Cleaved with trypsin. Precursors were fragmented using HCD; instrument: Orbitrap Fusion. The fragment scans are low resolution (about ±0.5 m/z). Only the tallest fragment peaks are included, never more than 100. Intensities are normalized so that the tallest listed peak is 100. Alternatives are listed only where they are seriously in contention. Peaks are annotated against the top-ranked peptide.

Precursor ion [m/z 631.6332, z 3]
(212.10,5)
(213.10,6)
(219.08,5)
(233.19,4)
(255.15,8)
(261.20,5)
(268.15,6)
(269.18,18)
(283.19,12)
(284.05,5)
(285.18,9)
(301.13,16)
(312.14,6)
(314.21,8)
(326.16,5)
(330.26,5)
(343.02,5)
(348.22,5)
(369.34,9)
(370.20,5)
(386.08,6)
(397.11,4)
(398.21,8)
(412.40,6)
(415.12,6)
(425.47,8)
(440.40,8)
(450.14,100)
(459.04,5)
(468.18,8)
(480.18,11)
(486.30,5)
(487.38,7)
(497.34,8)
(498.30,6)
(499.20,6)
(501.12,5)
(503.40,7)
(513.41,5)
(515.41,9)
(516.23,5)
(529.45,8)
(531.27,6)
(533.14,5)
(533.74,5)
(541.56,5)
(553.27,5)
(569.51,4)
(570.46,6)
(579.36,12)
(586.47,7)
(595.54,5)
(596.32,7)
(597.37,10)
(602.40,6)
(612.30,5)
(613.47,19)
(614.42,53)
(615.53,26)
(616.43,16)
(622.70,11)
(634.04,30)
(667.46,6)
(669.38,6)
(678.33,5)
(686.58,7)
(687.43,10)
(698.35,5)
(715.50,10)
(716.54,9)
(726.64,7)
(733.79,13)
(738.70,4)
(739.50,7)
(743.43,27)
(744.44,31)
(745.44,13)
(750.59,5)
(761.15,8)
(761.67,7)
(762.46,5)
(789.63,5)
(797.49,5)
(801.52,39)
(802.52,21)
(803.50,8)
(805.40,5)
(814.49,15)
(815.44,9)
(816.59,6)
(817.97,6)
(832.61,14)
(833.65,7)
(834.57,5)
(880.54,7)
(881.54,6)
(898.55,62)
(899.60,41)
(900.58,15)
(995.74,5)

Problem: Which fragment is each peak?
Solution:
269.18,y2
285.18,b3
398.21,y3
450.14,y9++
497.34,b5-H2O
515.41,b5
529.45,y4
597.37,b6-NH3
614.42,b6
615.53,b6 iso1
616.43,y5
669.38,y6-H2O
687.43,y6
743.43,b7-H2O
744.44,y7
745.44,y7 iso1
801.52,y8
802.52,y8 iso1
814.49,b8-H2O
815.44,b8-H2O iso1
832.61,b8
833.65,b8 iso1
898.55,y9
899.60,y9 iso1

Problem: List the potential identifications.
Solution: QGVETVFAYPGGASMEIH (firm)

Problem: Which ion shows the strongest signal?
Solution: m/z 450.14 corresponds to y9++, i.e. the last 9 residues (PGGASMEIH), charge 2+.